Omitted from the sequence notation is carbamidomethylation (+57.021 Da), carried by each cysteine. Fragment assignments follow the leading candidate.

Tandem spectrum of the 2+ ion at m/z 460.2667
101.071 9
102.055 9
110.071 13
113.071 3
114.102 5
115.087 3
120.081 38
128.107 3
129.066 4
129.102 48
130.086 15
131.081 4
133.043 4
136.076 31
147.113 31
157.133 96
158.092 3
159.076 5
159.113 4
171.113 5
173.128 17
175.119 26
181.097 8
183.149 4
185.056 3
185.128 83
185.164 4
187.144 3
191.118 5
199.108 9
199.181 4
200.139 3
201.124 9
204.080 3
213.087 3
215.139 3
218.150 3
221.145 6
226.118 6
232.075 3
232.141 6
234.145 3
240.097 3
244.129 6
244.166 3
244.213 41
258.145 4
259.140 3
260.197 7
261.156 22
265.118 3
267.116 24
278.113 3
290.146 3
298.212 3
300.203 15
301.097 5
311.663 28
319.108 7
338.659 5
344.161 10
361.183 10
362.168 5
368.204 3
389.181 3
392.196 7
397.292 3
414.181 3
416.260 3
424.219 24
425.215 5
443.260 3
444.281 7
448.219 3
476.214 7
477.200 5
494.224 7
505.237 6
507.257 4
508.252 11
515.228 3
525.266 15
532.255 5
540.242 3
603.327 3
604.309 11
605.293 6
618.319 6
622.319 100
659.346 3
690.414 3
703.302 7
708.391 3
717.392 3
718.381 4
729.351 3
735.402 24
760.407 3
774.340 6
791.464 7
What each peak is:
129.102 y(1)-H2O
130.086 y(1)-NH3
136.076 imm(Y)
147.113 y(1)
157.133 a(2)
171.113 internal-PT-CO
181.097 internal-PT-H2O
185.128 b(2)
199.108 internal-PT
244.129 y(2)-NH3
261.156 y(2)
265.118 internal-TY
278.113 internal-YN
298.212 b(3)
311.663 y(5) 2+
344.161 internal-PTY-H2O
362.168 internal-PTY
368.204 y(6) 2+
424.219 y(3)
476.214 internal-PTYN
507.257 y(4)-H2O
525.266 y(4)
604.309 y(5)-H2O
605.293 y(5)-NH3
622.319 y(5)
717.392 y(6)-H2O
718.381 y(6)-NH3
735.402 y(6)
Potential peptides:
  AIIPTYNK (high, 99%)
Modifications: none
Calculated mass: 918.5175 Da
Precursor error: +1.5 ppm
Explained intensity: 57%
Source protein: V-type proton ATPase subunit a (EHI_074020, C4M2Z1)
Measured neutral mass: 918.519 Da

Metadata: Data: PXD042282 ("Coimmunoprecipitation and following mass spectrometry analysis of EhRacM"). Sample source (organism): Entamoeba histolytica HM-1:IMSS. Enzymatic digestion was performed using trypsin. Measured on Orbitrap Fusion Lumos.